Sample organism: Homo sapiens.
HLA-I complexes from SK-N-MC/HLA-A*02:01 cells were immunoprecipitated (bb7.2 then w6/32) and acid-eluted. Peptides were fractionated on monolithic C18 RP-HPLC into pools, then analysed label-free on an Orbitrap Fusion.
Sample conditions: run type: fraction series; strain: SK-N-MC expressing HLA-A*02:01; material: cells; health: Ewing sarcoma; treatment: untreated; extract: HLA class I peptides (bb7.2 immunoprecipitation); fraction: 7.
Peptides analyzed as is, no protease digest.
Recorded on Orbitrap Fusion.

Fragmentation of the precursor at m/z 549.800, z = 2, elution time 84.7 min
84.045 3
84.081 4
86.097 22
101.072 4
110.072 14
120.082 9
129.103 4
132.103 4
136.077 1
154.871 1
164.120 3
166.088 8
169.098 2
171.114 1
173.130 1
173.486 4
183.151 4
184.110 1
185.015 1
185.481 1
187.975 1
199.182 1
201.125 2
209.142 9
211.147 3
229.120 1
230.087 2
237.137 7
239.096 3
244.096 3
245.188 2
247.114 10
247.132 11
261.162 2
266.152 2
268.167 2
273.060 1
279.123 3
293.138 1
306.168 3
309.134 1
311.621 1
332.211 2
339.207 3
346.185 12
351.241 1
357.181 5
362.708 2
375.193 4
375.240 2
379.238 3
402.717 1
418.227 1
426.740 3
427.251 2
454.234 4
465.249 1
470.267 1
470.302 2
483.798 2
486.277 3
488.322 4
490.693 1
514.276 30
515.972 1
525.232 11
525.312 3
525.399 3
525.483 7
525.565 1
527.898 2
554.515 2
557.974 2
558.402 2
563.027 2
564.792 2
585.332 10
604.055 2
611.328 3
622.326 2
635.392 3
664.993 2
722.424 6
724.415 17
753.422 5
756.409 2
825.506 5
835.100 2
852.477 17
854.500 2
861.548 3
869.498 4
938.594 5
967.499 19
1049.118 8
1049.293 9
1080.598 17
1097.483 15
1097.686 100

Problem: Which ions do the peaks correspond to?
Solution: 132.103 (y1), 247.132 (y2), 375.193 (y3), 585.332 (y5), 753.422 (y7), 247.114 (b2), 346.185 (b3), 514.276 (b5), 611.328 (b6), 724.415 (b7), 852.477 (b8), 967.499 (b9), 229.120 (y2-18), 357.181 (y3-18), 470.267 (y4-18), 379.238 (b4-64), 266.152 (int. PAP), 268.167 (int. VPA), 339.207 (int. PIQ), 454.234 (int. PIQD), 622.326 (int. PAPIQD), 84.045 (imm. Q-17), 86.097 (imm. L/I), 101.072 (imm. Q)

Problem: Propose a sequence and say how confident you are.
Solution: VM[Oxidation]VPAPIQDL [firm]

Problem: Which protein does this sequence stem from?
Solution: Ataxin-10 (ATXN10, Q9UBB4), residues 14 to 23.

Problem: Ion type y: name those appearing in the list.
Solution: y1, y2, y3, y5 and y7.

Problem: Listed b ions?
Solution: b2, b3, b5, b6, b7, b8 and b9.